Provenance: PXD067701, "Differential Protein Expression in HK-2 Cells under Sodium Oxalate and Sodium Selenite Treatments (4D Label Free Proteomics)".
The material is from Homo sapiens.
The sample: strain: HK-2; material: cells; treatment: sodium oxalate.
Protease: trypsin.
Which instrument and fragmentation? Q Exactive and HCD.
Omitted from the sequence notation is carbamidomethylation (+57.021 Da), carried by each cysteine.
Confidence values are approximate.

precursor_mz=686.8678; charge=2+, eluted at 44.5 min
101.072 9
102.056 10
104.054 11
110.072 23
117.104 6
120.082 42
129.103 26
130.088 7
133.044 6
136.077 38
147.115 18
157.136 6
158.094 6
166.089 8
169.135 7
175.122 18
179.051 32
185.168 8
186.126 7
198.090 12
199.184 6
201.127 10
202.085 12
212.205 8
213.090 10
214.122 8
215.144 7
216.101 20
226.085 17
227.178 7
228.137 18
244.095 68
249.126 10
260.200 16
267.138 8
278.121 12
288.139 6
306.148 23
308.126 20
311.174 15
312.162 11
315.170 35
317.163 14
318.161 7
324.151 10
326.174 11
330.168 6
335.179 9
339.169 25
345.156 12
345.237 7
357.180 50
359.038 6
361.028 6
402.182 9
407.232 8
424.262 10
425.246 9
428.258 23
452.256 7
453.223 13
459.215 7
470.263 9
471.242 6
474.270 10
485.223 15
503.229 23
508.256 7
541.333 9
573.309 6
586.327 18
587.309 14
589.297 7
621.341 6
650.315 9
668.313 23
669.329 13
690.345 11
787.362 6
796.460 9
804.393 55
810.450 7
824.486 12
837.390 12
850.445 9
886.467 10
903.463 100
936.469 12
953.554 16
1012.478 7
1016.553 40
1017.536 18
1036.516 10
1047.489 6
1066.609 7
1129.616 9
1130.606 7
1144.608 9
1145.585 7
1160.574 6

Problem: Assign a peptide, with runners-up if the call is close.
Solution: ENLIVNTDELGR
Reliability: near certain

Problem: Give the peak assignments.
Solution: y8 903.463; b2 244.095; y7 804.393; b3 357.180; y9 1016.553; VNT internal 315.170; b3-H2O 339.169; a2 216.101; y1 175.122; b2-H2O 226.085; y6 690.345; y4 474.270; a1 102.056; y10 1129.616; b4 470.263; TDEL internal 459.215; b4-H2O 452.256; y5 589.297; y7-NH3 787.362; y1-NH3 158.094

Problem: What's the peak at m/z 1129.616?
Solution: Peak at m/z 1129.616, assigned y10: the last 10 residues (LIVNTDELGR), charge 1+.

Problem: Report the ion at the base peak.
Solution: The annotation at m/z 903.463 is y8, which stands for the last 8 residues (VNTDELGR), charge 1+.